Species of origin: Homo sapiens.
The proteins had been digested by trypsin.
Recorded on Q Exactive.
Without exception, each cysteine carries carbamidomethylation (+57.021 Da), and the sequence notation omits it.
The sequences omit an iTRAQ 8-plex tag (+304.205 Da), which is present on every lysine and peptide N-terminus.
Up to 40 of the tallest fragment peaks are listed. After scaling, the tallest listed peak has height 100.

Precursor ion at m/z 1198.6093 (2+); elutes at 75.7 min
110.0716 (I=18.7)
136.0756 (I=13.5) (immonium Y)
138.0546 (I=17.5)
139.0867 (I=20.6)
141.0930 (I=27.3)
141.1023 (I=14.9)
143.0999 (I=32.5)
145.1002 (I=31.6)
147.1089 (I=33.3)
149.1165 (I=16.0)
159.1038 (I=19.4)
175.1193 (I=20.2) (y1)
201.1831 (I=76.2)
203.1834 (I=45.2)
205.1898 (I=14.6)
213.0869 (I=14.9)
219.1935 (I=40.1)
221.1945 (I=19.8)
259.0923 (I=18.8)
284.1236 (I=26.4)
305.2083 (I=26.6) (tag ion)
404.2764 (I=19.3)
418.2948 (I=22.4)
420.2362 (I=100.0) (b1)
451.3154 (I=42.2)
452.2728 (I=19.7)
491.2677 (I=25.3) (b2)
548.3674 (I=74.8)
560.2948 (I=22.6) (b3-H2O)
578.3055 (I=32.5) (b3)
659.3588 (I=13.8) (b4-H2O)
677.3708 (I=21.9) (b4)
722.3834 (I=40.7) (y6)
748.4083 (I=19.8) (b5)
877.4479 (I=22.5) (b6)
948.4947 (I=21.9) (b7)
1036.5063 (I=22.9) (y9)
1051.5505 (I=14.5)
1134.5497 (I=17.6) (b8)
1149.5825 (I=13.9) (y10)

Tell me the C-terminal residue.
Arginine, written R.

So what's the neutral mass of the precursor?
First m/z − 1.00728, then × 2: 2395.204 Da.

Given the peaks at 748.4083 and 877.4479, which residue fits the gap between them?
The residue mass of glutamate (E) is 129.0426, which matches the gap of 129.0396.

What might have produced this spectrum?
DASVAEAWLLGQEPYLSSR - 90%

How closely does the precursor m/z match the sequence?
The calculated m/z comes out at 1198.6236, for an error of -11.9 ppm.